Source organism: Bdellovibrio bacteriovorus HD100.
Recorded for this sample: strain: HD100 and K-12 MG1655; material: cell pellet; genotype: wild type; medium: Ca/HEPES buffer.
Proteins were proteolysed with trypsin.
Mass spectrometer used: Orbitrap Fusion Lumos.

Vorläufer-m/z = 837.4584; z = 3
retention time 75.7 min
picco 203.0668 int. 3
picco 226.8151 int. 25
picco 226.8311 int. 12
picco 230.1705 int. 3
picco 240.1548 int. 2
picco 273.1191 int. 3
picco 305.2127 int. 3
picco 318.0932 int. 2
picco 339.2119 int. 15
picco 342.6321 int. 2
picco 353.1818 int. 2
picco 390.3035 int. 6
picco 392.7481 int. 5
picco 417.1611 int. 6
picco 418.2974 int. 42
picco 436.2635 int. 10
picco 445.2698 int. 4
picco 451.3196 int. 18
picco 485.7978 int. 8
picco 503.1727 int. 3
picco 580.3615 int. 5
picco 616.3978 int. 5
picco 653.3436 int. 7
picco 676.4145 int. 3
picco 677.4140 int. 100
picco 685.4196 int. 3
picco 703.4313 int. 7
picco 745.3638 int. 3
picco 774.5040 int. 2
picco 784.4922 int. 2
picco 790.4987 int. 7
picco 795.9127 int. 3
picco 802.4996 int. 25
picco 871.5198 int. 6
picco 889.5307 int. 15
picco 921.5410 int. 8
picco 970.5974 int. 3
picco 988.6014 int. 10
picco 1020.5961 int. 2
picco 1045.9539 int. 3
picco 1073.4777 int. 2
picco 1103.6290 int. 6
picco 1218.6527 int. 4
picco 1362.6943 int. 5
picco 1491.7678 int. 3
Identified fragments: 203.07 int. DS, 273.12 int. SGQ, 305.21 intact tag, 318.09 int. DDS, 339.21 y3^2+, 390.30 a1, 417.16 int. SVDD, 418.30 b1, 451.32 y1, 580.36 y2, 616.40 b3, 677.41 y3, 685.42 b4-H2O, 703.43 b4, 774.50 a5, 784.49 b5-H2O, 790.50 y4, 802.50 b5, 871.52 b6-H2O, 889.53 b6, 921.54 y5, 970.60 b7-H2O, 988.60 b7, 1103.63 b8, 1218.65 b9, 1362.69 b11
Call: [TMTpro]-IPTSVSVDDSGQVMIPEK[TMTpro]
Probability correct: 99%
Close rivals: none
Molecular formula: C97[13C]14H186N22[15N]4O36S
Theoretical neutral mass: 2509.3595 Da
Intensity explained: 75%
Bond coverage: 14 of 17
Protein match: Hemolysin-type calcium binding protein / bacteriocin (frpC, Q6ML14)
Protein positions: 151-168
Organism: Bdellovibrio bacteriovorus